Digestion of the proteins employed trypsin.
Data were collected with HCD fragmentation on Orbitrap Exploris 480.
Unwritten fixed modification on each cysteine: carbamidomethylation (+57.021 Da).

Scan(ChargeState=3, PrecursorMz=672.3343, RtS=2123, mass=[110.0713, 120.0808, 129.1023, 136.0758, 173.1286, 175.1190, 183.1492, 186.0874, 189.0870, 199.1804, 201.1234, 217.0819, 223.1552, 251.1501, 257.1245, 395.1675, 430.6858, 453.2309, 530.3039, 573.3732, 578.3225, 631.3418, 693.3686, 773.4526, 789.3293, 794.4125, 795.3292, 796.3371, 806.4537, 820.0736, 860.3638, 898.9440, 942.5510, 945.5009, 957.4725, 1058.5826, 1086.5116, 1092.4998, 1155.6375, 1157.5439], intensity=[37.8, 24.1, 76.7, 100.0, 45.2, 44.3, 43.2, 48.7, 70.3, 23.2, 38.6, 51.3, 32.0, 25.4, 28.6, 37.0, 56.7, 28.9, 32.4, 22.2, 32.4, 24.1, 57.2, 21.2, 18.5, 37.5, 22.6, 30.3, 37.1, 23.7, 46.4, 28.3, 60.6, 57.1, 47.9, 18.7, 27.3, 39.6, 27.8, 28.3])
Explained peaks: y1 at 175.1190, y5 at 573.3732, y7 at 773.4526, y9 at 945.5009, y10 at 1058.5826, y11 at 1155.6375, y11^2 at 578.3225, b8 at 789.3293, b8^2 at 395.1675, b9 at 860.3638, b9^2 at 430.6858, imm H at 110.0713
Proposed peptides:
#1 [Delta:H(2)C(2)]-AGTHDSHGAPLGDAEIALTR, 35%